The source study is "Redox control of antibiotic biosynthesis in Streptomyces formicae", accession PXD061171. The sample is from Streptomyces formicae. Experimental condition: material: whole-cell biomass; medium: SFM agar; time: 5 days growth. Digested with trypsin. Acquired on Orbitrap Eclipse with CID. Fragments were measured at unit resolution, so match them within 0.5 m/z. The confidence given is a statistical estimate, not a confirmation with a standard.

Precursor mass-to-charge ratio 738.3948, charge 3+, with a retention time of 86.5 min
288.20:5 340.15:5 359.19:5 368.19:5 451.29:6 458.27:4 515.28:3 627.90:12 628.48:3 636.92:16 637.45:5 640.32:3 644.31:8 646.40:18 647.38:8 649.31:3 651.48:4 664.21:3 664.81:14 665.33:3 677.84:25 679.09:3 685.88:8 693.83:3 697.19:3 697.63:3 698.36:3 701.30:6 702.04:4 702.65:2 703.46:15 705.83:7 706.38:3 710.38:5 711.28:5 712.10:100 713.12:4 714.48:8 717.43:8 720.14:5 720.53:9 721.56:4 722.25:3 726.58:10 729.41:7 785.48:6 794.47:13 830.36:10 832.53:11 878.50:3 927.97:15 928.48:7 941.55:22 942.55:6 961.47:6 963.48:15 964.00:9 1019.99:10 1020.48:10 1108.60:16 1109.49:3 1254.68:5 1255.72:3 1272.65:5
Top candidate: [TMTpro]-EAAAFFPTGTMAQQVALR
Conf.: very likely, 90%
Mods: a TMTpro tag on the N-terminus | Chemical formula: C93[13C]7H158N24[15N]2O28S | Theoretical neutral mass: 2212.1635 Da | Share of listed intensity explained: 27% | Backbone bonds with an ion: 8 of 17 | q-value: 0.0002 | Protein match: L-allo-threonine aldolase (KY5_4475c, A0A291QDF4) | Measured neutral mass: 2212.163 Da
What each peak is:
* 941.55 = b6
* 636.92 = y12++
* 927.97 = b15++
* 963.48 = b16++
* 794.47 = b5
* 627.90 = y12-H2O++
* 1019.99 = b17++
* 714.48 = y6
* 785.48 = y7
* 942.55 = b6 iso1
* 1272.65 = y12
* 359.19 = y3
* 288.20 = y2
* 710.38 = y13++
* 458.27 = y4
* 878.50 = b14++